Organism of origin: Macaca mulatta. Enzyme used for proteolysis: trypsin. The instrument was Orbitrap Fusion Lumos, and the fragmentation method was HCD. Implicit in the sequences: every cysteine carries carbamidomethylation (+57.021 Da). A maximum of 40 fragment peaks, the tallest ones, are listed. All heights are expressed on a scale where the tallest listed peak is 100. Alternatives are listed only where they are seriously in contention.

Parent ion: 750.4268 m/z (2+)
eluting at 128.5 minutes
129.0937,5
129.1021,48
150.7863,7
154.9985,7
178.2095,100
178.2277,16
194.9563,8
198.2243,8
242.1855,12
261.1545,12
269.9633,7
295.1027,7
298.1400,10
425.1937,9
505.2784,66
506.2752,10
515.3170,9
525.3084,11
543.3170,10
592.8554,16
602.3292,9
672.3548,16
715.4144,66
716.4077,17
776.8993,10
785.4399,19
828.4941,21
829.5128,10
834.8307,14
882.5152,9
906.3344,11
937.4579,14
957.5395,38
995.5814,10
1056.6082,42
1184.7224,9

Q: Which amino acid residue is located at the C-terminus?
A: K (lysine).

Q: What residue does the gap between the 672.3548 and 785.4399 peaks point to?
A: They sit 113.0851 apart, and that matches leucine or isoleucine (L/I) (residue mass 113.0841).

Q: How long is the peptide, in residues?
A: Residue count: 14.

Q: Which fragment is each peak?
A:
y_3 +GGK	261.1545
y_5 +PF	505.2784
y_7 +PL	715.4144
y_8 +I	828.4941
y_9 +E	957.5395
y_10 +V	1056.6082
y_11 +K	1184.7224
y_11++	592.8554
b_5	543.3170
b_6 +E	672.3548
b_7 +I	785.4399
b_9 +PL	995.5814
y_1-H2O	129.1021
b_3-H2O	298.1400
b_5-H2O	525.3084
a_5	515.3170
internal-LK	242.1855

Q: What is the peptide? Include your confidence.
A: N[Deamidated]SLKVEIPLPFGGK, firm, 98%

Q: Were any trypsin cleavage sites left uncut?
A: Uncut after K4; total 1.